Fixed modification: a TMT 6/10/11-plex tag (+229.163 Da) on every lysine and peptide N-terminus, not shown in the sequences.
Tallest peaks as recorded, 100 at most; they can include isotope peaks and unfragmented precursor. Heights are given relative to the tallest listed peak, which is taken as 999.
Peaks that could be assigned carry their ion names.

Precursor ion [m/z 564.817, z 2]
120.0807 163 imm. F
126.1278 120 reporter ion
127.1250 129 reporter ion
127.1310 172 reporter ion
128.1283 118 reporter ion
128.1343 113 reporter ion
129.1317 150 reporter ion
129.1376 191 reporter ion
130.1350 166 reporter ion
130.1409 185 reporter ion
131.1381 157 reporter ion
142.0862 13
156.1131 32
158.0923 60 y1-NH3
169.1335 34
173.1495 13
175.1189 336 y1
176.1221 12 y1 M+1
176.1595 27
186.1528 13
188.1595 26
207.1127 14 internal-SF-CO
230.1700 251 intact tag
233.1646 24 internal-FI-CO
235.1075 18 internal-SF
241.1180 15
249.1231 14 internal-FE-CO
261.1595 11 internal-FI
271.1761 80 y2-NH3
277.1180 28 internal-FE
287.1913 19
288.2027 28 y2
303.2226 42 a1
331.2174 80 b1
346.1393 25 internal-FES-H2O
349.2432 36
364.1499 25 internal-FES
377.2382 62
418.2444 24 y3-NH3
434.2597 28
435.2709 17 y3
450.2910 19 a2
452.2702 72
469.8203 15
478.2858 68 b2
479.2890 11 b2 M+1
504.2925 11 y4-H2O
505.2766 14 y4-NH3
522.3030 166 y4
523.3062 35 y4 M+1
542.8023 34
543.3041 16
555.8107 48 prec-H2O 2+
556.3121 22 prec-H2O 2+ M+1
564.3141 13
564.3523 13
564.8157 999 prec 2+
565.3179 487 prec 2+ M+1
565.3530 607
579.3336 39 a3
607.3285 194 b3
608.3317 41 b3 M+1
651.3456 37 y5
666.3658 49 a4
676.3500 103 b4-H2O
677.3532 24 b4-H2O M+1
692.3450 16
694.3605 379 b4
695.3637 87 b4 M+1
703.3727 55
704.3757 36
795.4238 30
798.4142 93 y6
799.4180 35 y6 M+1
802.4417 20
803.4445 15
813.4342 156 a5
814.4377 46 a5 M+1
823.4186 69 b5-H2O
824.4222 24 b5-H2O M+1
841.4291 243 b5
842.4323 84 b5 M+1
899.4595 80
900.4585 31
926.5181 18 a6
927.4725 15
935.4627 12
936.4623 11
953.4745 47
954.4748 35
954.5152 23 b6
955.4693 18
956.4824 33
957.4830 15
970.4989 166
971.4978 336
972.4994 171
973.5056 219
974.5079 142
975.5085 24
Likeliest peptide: TFESFIR
ID confidence: 99%
Modified residues: only the fixed ones | Bond coverage: 6 of 6 | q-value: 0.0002 | From protein: LD04004p (GstE7, Q8MR33) | Protein positions: 214-220 | Measured neutral mass: 1127.619 Da | Order not fixed by the main ion series: none

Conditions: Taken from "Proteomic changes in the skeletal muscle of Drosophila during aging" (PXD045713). Origin (species): Drosophila melanogaster. Experimental condition: run type: fraction series; strain: w1118; material: thorax (skeletal muscle), male; mixed conditions: age 1 week and 8 weeks; fraction: 1. Proteolytic enzyme: trypsin. Fragment spectra were generated by HCD and measured on Orbitrap Fusion.